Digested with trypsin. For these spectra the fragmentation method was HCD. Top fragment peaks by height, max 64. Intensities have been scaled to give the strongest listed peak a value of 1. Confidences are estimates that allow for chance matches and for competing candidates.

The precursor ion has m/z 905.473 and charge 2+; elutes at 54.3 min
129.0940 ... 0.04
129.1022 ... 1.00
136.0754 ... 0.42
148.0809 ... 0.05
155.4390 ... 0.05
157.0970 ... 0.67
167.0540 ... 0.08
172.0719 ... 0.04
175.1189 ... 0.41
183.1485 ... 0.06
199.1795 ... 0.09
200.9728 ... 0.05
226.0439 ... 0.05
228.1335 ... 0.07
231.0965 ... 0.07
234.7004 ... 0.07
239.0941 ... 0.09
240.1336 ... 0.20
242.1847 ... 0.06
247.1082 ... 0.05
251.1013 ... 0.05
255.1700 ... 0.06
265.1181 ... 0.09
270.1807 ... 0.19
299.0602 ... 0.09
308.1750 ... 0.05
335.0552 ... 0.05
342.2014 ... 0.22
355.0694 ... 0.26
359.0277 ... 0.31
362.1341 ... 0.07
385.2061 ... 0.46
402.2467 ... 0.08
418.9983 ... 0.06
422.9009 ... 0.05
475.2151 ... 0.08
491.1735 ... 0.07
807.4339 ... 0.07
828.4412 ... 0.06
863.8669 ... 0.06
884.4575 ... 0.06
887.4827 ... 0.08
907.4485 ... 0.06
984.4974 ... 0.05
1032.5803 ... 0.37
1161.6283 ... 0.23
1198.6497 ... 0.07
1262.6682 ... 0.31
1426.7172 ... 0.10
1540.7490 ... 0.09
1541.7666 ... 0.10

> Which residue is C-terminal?
It is arginine (R).

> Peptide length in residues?
Length: 14 residues.

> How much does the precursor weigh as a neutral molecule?
With 1.00728 as the proton mass, (m/z − 1.00728) × 2 = 1808.931 Da.

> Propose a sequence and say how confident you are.
(carb)-LLDYTEKPLYENLR - 99%

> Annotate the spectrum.
129.1022 -> a1; 136.0754 -> Y immonium; 157.0970 -> b1; 175.1189 -> y1; 228.1335 -> internal-NL; 231.0965 -> internal-TE; 242.1847 -> a2; 247.1082 -> internal-YT-H2O; 265.1181 -> internal-YT; 270.1807 -> b2; 385.2061 -> b3; 402.2467 -> y3; 807.4339 -> y6; 1032.5803 -> y8; 1161.6283 -> y9; 1262.6682 -> y10; 1540.7490 -> y12

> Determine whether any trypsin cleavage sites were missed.
No.